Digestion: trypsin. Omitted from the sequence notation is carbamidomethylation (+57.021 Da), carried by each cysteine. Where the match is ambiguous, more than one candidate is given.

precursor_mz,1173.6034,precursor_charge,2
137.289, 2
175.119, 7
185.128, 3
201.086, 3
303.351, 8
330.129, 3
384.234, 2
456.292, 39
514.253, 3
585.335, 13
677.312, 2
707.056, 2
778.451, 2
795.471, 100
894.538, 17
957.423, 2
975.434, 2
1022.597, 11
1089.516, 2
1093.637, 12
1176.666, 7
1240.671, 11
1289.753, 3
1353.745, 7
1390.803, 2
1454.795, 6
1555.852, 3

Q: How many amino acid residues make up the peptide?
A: Residues: 21.

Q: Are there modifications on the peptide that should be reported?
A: Yes, modified as follows: oxidation on M11.

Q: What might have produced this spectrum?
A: AIAEEYNTTLM(+15.99)AQVPIEPAIR - 0.99

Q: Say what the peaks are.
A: [(175.119, "y1"), (456.292, "y4"), (585.335, "y5"), (795.471, "y7"), (894.538, "y8"), (1022.597, "y9"), (1093.637, "y10"), (1240.671, "y11"), (1353.745, "y12"), (1454.795, "y13"), (1555.852, "y14"), (185.128, "b2"), (514.253, "b5"), (677.312, "b6"), (778.451, "y7-NH3"), (1176.666, "y11-CH4SO"), (1289.753, "y12-CH4SO"), (1390.803, "y13-CH4SO"), (975.434, "b9-H2O"), (1089.516, "b10-NH3"), (201.086, "int. AE"), (330.129, "int. AEE")]

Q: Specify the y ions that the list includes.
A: y1, y4, y5, y7, y8, y9, y10, y11, y12, y13 and y14.

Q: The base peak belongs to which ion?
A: mz=795.471; ion=y7; description=the last 7 residues (PIEPAIR), charge 1+